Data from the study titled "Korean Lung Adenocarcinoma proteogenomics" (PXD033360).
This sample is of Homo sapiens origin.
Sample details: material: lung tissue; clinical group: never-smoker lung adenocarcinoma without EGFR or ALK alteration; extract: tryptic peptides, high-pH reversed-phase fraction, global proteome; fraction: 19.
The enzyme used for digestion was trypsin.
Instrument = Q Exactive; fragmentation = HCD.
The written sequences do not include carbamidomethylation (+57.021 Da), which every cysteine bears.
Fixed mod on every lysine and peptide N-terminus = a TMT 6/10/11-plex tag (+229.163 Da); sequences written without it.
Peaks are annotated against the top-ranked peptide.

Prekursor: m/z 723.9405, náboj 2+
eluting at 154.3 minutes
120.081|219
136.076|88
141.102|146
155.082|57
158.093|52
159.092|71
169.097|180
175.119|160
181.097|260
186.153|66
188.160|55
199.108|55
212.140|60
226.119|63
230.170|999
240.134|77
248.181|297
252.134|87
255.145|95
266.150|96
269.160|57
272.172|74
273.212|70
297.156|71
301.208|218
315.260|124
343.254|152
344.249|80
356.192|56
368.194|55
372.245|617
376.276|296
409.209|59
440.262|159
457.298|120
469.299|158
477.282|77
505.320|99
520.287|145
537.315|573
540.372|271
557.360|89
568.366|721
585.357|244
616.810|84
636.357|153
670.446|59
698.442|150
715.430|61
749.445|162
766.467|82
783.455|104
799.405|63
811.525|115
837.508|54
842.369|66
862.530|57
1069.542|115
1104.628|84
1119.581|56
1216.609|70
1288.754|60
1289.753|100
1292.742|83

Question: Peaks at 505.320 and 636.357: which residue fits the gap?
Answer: The residue mass of methionine (M) is 131.040, which matches the gap of 131.037.

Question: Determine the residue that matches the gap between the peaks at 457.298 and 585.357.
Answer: Delta = 128.059; match: glutamine (Q) (residue mass 128.059).

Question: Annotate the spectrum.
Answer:
376.276,y1+
505.320,y2+
636.357,y3+
749.445,y4+
862.530,y5+
1104.628,y7+
343.254,b1+
457.298,b2+
585.357,b3+
698.442,b4+
811.525,b5+
315.260,a1+
557.360,a3+
670.446,a4+
715.430,precursor-NH3++
230.170,tag ion

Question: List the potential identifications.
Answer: INQILMEK (0.99)

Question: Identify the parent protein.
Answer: Integrator complex subunit 3 (INTS3, Q68E01), residues 126 to 133.

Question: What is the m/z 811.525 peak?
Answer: The peak at m/z 811.525 is b5+: the first 5 residues (INQIL), charge 1+.